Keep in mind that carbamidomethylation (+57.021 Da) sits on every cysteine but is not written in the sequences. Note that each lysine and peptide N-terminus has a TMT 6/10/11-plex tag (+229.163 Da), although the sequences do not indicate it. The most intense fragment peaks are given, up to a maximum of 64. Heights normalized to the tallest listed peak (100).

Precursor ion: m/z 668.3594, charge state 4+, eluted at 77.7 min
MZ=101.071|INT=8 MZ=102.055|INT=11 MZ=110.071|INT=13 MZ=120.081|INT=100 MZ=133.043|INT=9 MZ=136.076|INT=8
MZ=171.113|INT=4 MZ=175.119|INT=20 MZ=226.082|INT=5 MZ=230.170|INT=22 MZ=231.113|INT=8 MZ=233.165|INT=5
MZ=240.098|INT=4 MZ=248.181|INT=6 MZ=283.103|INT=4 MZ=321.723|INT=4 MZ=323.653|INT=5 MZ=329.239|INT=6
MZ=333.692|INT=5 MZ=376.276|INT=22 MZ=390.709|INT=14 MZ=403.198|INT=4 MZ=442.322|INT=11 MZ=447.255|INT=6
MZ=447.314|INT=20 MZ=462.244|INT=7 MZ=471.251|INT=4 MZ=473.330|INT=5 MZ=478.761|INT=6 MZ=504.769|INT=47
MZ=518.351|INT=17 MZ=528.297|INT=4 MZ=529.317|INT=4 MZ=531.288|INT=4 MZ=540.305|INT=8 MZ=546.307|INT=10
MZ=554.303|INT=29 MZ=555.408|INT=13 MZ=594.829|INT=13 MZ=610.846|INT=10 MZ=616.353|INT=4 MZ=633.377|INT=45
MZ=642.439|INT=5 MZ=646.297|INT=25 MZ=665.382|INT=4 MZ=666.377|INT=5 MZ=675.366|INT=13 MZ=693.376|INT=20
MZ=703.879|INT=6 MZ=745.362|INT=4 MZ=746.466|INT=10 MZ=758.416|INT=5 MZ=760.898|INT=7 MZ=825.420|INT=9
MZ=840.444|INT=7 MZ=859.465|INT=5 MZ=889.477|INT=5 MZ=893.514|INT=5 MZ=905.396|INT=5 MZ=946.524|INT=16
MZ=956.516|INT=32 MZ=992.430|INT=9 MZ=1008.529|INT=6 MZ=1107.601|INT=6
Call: LGEHNIDVLEGNEQFIN[Deamidated]AAK
Probability correct: 0.99
Mods: deamidation on N17
Chemical formula: C112[13C]8H190N28[15N]2O38
Monoisotopic mass: 2669.4066 Da
Error: +0.7 ppm
Explained intensity: 56%
Cleavages seen: 15 of 19
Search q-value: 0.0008
Measured neutral mass: 2669.408 Da
Ion assignments: 101.071 imm(Q); 102.055 imm(E); 110.071 imm(H); 120.081 imm(F); 230.170 cleaved tag; 333.692 b4++; 376.276 y1; 447.255 b6++; 447.314 y2; 504.769 b7++; 518.351 y3; 529.317 b3; 554.303 b8++; 610.846 b9++; 616.353 y4-NH3; 633.377 y4; 666.377 b4; 675.366 b10++; 703.879 b11++; 746.466 y5; 760.898 b12++; 825.420 b13++; 1008.529 b7; 1107.601 b8

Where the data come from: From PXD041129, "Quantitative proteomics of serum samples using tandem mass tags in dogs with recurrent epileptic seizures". The sample comes from Canis lupus. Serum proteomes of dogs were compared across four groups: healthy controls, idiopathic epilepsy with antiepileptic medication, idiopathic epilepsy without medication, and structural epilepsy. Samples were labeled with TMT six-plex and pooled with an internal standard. The proteins underwent trypsin digestion. Measurements were performed with Q Exactive as the instrument.